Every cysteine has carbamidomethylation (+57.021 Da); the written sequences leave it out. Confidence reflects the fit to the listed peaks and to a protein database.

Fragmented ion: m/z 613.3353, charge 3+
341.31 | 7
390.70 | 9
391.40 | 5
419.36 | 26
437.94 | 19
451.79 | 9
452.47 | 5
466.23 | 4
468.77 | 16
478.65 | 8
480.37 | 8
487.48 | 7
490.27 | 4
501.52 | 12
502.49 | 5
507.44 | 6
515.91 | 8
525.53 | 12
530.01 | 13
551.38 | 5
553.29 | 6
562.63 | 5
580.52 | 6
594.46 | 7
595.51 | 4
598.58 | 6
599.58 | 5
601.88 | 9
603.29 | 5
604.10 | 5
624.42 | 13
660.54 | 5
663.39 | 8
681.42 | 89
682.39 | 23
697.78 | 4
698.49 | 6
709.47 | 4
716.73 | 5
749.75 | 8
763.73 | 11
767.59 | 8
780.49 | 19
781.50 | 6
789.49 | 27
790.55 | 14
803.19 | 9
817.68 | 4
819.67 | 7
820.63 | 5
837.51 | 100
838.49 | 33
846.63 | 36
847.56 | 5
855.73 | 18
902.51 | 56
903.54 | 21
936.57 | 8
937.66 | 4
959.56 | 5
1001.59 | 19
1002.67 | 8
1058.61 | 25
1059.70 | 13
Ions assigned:
- 624.42: y5
- 681.42: y6 +G
- 341.31: y6²⁺
- 780.49: y7 +V
- 390.70: y7²⁺
- 837.51: y8 +G
- 419.36: y8²⁺
- 936.57: y9 +V
- 468.77: y9²⁺
- 525.53: y10²⁺ +L
- 817.68: y15²⁺
- 490.27: b4
- 789.49: b7 +GLE
- 902.51: b8 +L
- 451.79: b8²⁺
- 1001.59: b9 +V
- 501.52: b9²⁺
- 1058.61: b10 +G
- 530.01: b10²⁺
- 767.59: b14²⁺
- 803.19: b15²⁺ +A
- 846.63: b16²⁺ +S
- 663.39: y6-H2O
- 682.39: y6 M+1
- 781.50: y7 M+1
- 790.55: b7 M+1
- 838.49: y8 M+1
- 903.54: b8 M+1
- 937.66: y9 M+1
- 1002.67: b9 M+1
- 1059.70: b10 M+1
Proposed peptide: GFERGLELVGVGYRASK, 0.99
Monoisotopic mass: 1836.9846 Da
Mass error: -0.3 ppm
Share of listed intensity explained: 75%
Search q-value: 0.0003
Source protein: Large ribosomal subunit protein uL6 (rplF, P46898)
Protein positions: 83-99
Observed mass: 1836.984 Da
Stretches of unproven order: G1-F2, E3-R4, G5-E7, Y13-R14

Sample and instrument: The sample was sourced from Bacillus subtilis subsp. subtilis str. 168. Conditions of this sample: strain: 168 trp+; material: cells (intracellular proteins); extract: Lys-C digest; method: LTQ Orbitrap Elite, CID. MS/MS fragmentation: CID. Fragment m/z values are accurate only to about 0.5.